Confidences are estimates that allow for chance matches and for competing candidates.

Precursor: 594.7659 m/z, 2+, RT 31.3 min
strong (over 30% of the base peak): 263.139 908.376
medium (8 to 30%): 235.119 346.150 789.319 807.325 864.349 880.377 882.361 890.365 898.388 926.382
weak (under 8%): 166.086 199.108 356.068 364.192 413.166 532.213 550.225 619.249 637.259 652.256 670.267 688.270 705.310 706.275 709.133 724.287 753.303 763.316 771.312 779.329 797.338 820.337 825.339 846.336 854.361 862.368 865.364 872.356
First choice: HPEGESSTTPF (99%)
Modifications: none
Formula: C51H73N13O20
Share of listed intensity explained: 69%
Protein match: B-cell lymphoma/leukemia 10 (BCL10, O95999)
Residues: 155-165
Protein's organism: Homo sapiens
Neutral mass: 1187.517 Da
Residues whose order the peaks leave open: H1-P2, E3-E5
Assignments:
263.139  y2
908.376  b9-H2O
926.382  b9
807.325  b8-H2O
346.150  b3-H2O
898.388  a9
235.119  b2
825.339  b8
706.275  b7-H2O
413.166  b8++
364.192  y3
724.287  b7
550.225  b5
797.338  a8
637.259  b6
619.249  b6-H2O
199.108  internal-TP
532.213  b5-H2O
166.086  y1

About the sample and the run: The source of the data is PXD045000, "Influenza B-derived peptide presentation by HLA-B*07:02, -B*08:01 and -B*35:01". The sample derives from Homo sapiens. Conditions of this sample: strain: C1R.B*35:01; material: B-lymphoblastoid cells; genotype: transfected with HLA-B*35:01; treatment: uninfected; extract: HLA class I peptides immunopurified with W6/32 antibody; fraction: pool 2. No protease was used to prepare these peptides. Acquisition was done on Q Exactive.